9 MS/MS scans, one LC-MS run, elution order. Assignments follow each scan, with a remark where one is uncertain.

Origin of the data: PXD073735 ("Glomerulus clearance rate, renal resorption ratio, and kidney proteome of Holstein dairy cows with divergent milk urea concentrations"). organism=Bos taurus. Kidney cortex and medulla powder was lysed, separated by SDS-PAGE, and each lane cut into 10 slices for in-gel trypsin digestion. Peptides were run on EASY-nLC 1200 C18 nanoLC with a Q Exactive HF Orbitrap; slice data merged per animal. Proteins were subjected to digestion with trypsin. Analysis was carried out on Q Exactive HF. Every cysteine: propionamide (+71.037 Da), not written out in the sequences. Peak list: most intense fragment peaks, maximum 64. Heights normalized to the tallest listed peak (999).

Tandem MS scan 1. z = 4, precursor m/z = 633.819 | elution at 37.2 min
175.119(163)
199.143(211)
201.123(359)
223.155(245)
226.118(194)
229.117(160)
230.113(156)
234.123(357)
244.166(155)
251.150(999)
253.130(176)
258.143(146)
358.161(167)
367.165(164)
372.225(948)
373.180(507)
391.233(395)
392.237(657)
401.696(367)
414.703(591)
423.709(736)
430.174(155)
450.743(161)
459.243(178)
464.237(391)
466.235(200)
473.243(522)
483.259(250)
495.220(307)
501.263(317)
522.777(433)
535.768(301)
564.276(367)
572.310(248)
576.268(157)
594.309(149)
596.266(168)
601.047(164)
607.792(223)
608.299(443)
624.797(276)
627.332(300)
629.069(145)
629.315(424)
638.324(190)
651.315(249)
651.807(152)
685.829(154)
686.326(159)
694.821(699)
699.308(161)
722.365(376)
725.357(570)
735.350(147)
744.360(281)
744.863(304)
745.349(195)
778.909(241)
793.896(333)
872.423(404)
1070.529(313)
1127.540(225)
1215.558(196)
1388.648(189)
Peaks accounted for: 372.225 -> y3 +PQK, 501.263 -> y4 +E, 638.324 -> y5 +H, 725.357 -> y6 +S, 872.423 -> y7 +F, 1070.529 -> y9 +PT, 535.768 -> y9^2+, 1127.540 -> y10 +G, 564.276 -> y10^2+, 607.792 -> y11^2+ +S, 651.315 -> y12^2+ +S, 1388.648 -> y13 +S, 694.821 -> y13^2+, 744.360 -> y14^2+ +V, 793.896 -> y15^2+ +V, 251.150 -> b2 +LH, 495.220 -> b4 +DE, 608.299 -> b5 +I, 745.349 -> b6 +H, 373.180 -> b6^2+, 423.709 -> b7^2+ +T, 473.243 -> b8^2+ +V, 522.777 -> b9^2+ +V, 572.310 -> b10^2+ +V, 258.143 -> y2-NH3, 483.259 -> y4-H2O, 685.829 -> y13-H2O^2+, 735.350 -> y14-H2O^2+, 414.703 -> b7-H2O^2+, 464.237 -> b8-H2O^2+, 722.365 -> b14-H2O^2+, 223.155 -> a2, 629.069 -> precursor-H2O^4+, 629.315 -> precursor-NH3^4+, 199.143 -> int(VV), 201.123 -> int(TV), 226.118 -> int(PQ), 358.161 -> int(DEI), 699.308 -> int(PTFSHE), 686.326 -> y13-H2O^2+ M+1, 744.863 -> y14^2+ M+1
Proposed peptide: LHDEIHTVVVSSSGPTFSHEPQK via the M+1 peak [firm]
PTMs: none
Intensity explained: 73%
Bond coverage: 17 of 22

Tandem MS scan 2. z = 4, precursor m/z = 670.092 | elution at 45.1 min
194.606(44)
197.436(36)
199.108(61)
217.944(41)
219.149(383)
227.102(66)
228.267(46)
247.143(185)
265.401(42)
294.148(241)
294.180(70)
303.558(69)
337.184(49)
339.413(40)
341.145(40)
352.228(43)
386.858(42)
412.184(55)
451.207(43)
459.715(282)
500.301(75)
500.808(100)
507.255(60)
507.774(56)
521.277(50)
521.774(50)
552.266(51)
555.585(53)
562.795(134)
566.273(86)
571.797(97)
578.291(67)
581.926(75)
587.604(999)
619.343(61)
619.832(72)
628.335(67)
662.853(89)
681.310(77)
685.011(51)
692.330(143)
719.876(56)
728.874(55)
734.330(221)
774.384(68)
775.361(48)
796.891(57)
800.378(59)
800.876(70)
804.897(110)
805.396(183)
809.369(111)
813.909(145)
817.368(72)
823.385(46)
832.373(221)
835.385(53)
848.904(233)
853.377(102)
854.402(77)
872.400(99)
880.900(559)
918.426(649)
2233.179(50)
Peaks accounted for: 507.255 -> y5, 578.291 -> y6 +A, 692.330 -> y7 +N, 918.426 -> y9 +PE, 459.715 -> y9^2+, 774.384 -> b7, 521.277 -> b10^2+ +GPL, 571.797 -> b11^2+ +T, 628.335 -> b12^2+ +I, 728.874 -> b14^2+ +SN, 451.207 -> y9-NH3^2+, 562.795 -> b11-H2O^2+, 619.343 -> b12-H2O^2+, 662.853 -> b13-H2O^2+, 719.876 -> b14-H2O^2+, 813.909 -> b16-H2O^2+, 341.145 -> int(PEN), 412.184 -> int(PENA), 521.774 -> b10^2+ M+1
Proposed peptide: THVHIGEGPLTISNSTIPENATSSGR via the M+2 peak [good]
PTMs: none
Intensity explained: 29%
Bond coverage: 9 of 25

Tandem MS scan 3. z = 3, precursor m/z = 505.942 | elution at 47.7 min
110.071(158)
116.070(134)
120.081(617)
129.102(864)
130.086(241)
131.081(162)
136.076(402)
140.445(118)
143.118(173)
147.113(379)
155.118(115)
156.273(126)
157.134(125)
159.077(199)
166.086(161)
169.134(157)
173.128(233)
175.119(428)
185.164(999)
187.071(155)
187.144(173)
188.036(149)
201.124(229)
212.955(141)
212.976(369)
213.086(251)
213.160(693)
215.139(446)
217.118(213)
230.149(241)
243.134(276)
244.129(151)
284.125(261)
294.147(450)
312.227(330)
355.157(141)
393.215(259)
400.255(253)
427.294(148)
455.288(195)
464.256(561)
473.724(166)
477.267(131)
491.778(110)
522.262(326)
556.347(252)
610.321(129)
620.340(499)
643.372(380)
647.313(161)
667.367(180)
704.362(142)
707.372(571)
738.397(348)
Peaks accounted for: 147.113 -> y1 +K, 294.147 -> y2 +M(ox), 393.215 -> y3 +V, 464.256 -> y4 +A, 620.340 -> y6 +GV, 707.372 -> y7 +S, 213.160 -> b2 +VL, 312.227 -> b3 +V, 455.288 -> b4 +E(me), 667.367 -> b6 +PD, 738.397 -> b7 +A, 129.102 -> y1-H2O, 130.086 -> y1-NH3, 230.149 -> y2-CH4SO, 400.255 -> y4-CH4SO, 556.347 -> y6-CH4SO, 643.372 -> y7-CH4SO, 522.262 -> y11-H2O^2+, 185.164 -> a2, 244.129 -> int(SGV), 284.125 -> int(PDA), 355.157 -> int(PDAA)
Proposed peptide: VLVE(me)PDAASGVAVM(ox)K [good]
PTMs: methylation on E4 and oxidation on M14
Intensity explained: 56%
Bond coverage: 11 of 14

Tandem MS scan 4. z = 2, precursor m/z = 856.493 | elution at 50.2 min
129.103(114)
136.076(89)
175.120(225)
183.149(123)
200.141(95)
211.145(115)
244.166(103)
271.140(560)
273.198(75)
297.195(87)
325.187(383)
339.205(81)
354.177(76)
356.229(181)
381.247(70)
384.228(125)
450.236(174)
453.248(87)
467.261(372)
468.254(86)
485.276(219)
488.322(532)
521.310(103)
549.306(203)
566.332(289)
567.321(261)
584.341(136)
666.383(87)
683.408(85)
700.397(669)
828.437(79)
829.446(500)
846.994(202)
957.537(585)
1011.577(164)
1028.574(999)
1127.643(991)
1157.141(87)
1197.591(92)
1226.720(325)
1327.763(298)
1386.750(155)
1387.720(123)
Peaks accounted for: 175.120 -> y1 +R, 488.322 -> y4 +SIL, 700.397 -> y6 +PD, 829.446 -> y7 +E, 957.537 -> y8 +K, 1028.574 -> y9 +A, 1127.643 -> y10 +V, 1226.720 -> y11 +V, 1327.763 -> y12 +T, 271.140 -> b3 +VGN, 384.228 -> b4 +L, 485.276 -> b5 +T, 584.341 -> b6 +V, 683.408 -> b7 +V, 1011.577 -> b10 +AKE, 467.261 -> b5-H2O, 468.254 -> b5-NH3, 566.332 -> b6-H2O, 567.321 -> b6-NH3, 666.383 -> b7-NH3, 129.103 -> a2, 356.229 -> a4, 846.994 -> precursor-H2O^2+, 200.141 -> int(AK)
Proposed peptide: VGNLTVVAKEPDSILR via the M+1 peak [firm]
PTMs: none
Intensity explained: 78%
Bond coverage: 10 of 15

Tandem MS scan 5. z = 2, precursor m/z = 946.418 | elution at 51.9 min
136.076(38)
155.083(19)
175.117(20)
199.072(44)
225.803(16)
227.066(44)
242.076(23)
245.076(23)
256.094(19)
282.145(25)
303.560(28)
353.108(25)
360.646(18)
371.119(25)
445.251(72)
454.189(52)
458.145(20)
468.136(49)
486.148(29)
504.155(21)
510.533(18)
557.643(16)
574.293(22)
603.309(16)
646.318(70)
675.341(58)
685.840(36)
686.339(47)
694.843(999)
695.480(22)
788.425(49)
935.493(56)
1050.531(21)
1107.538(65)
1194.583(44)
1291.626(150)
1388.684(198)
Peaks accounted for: 175.117 -> y1 +R, 445.251 -> y5, 574.293 -> y6 +E, 675.341 -> y7 +T, 788.425 -> y8 +L, 935.493 -> y9 +F, 1050.531 -> y10 +D, 1107.538 -> y11 +G, 1194.583 -> y12 +S, 1291.626 -> y13 +P, 646.318 -> y13^2+, 1388.684 -> y14 +P, 694.843 -> y14^2+, 245.076 -> b2 +ED, 504.155 -> b5 +GSD, 685.840 -> y14-H2O^2+, 227.066 -> b2-H2O, 371.119 -> b4-H2O, 486.148 -> b5-H2O, 282.145 -> int(PPS), 454.189 -> int(PPSGD), 686.339 -> y14-H2O^2+ M+1
Proposed peptide: EDGSDPPSGDFLTEGGGVR [firm]
PTMs: none
Intensity explained: 85%
Bond coverage: 12 of 18

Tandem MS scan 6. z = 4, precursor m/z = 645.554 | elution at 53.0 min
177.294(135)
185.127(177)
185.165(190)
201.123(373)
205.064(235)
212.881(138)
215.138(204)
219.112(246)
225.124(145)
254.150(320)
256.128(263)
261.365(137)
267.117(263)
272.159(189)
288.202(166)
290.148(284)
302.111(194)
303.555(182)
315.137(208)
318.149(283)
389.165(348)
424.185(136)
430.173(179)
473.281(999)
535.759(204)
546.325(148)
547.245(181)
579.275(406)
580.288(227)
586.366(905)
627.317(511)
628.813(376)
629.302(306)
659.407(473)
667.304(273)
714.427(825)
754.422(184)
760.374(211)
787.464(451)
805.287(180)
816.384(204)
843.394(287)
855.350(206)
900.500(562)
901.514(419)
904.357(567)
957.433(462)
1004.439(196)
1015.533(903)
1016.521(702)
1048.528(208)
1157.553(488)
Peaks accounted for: 290.148 -> y2 +DR, 627.317 -> y5 +SLH, 843.394 -> y7 +SE, 957.433 -> y8 +N, 535.759 -> y9^2+ +L, 1157.553 -> y10 +S, 579.275 -> y10^2+, 628.813 -> y11^2+ +V, 805.287 -> b7, 904.357 -> b8 +V, 267.117 -> a2, 318.149 -> int(M(ox)GL)
Proposed peptide: YMNGHSDVVM(ox)GLVSLNSESLHDR via the M+3 peak [good]
PTMs: oxidation on M10
Intensity explained: 25%
Bond coverage: 9 of 22

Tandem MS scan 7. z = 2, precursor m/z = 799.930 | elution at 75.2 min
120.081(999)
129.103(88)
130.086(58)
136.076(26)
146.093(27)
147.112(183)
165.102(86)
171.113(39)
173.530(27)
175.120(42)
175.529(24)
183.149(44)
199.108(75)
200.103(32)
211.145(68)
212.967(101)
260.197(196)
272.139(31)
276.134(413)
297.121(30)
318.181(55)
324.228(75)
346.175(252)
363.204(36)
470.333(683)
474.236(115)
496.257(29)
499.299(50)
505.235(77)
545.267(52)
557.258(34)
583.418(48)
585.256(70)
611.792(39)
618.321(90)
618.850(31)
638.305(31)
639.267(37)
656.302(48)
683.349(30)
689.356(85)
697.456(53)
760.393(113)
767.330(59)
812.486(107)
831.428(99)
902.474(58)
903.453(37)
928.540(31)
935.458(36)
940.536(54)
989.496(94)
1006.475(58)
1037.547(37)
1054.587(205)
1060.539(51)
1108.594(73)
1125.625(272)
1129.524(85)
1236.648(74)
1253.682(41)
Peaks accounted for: 147.112 -> y1 +K, 260.197 -> y2 +L, 470.333 -> y4 +PI, 583.418 -> y5 +L, 697.456 -> y6 +N, 812.486 -> y7 +D, 940.536 -> y8 +Q, 1054.587 -> y9 +N, 1125.625 -> y10 +A, 1253.682 -> y11 +Q, 199.108 -> b2 +(fo)-AV, 346.175 -> b3 +F, 474.236 -> b4 +Q, 545.267 -> b5 +A, 1129.524 -> b10, 129.103 -> y1-H2O, 130.086 -> y1-NH3, 1108.594 -> y10-NH3, 1236.648 -> y11-NH3, 171.113 -> a2, 318.181 -> a3, 183.149 -> int(LP-CO), 200.103 -> int(QA), 211.145 -> int(LP), 276.134 -> int(FQ), 324.228 -> int(LPI), 120.081 -> Imm-F
Proposed peptide: (fo)-AVFQANQDNLPILK [good]
PTMs: formylation on the N-terminus
Intensity explained: 72%
Bond coverage: 11 of 13

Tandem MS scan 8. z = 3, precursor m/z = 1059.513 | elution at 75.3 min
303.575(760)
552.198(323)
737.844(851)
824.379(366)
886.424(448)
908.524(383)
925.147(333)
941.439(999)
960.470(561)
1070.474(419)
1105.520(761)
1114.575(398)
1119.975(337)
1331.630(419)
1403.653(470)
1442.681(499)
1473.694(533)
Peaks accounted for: 941.439 -> y8, 1331.630 -> y11 +VQY, 886.424 -> y16^2+, 1473.694 -> b13
Proposed peptide: YPGWLSPEACVQAVQAAVQYPYDM(ox)GSKK via the M+3 peak [tentative]

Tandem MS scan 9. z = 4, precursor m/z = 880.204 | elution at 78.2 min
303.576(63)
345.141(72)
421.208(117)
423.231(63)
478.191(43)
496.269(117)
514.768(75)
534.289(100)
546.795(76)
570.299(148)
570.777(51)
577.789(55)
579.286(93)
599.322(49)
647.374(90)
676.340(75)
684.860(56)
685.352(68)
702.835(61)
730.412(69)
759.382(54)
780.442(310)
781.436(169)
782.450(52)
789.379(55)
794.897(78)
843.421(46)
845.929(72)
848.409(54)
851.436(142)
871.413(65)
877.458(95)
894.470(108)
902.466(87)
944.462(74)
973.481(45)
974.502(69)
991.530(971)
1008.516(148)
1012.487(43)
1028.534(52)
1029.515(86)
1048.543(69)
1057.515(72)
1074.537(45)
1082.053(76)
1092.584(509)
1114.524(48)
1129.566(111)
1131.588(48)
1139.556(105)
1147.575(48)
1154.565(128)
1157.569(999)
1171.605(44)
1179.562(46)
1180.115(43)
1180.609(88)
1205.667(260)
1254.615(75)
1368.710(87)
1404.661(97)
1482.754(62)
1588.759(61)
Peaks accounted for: 423.231 -> y3 +FTR, 570.299 -> y4 +F, 780.442 -> y6 +PI, 894.470 -> y7 +N, 991.530 -> y8 +P, 496.269 -> y8^2+, 1092.584 -> y9 +T, 546.795 -> y9^2+, 1205.667 -> y10 +I, 1368.710 -> y11 +Y, 684.860 -> y11^2+, 1482.754 -> y12 +N, 1131.588 -> y19^2+, 1180.115 -> y20^2+ +P, 599.322 -> b5, 1028.534 -> b9, 514.768 -> b9^2+, 1157.569 -> b10 +E, 579.286 -> b10^2+, 1254.615 -> b11 +P, 676.340 -> b12^2+ +P, 789.379 -> b14^2+ +PE, 845.929 -> b15^2+ +L, 902.466 -> b16^2+ +L, 1074.537 -> b19^2+ +TEN, 877.458 -> y7-NH3, 974.502 -> y8-NH3, 848.409 -> y14-NH3^2+, 1171.605 -> y20-NH3^2+, 1139.556 -> b10-H2O, 570.777 -> b10-NH3^2+, 1008.516 -> b18-H2O^2+, 1147.575 -> b20-NH3^2+, 1129.566 -> a10, 345.141 -> int(TEN), 421.208 -> int(EPPP), 534.289 -> int(PPPEL), 647.374 -> int(PPPELL), 1180.609 -> y20^2+ M+1
Proposed peptide: VNTQRPFNAEPPPELLTENYITPNPIFFTR via the M+2 peak [firm]
PTMs: none
Intensity explained: 76%
Bond coverage: 17 of 29